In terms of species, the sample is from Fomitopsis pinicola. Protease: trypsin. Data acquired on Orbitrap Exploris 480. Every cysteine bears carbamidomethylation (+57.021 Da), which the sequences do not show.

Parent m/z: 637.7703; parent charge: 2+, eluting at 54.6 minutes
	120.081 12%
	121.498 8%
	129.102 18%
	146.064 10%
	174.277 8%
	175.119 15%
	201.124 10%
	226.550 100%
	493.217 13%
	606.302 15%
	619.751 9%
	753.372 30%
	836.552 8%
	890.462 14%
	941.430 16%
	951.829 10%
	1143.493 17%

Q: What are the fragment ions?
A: 120.08 (imm(F)), 175.12 (y1), 493.22 (y4), 606.30 (y5), 753.37 (y6), 941.43 (y8), 1143.49 (y10)

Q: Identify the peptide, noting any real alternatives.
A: {"MSDGMFLSACR": "99%"}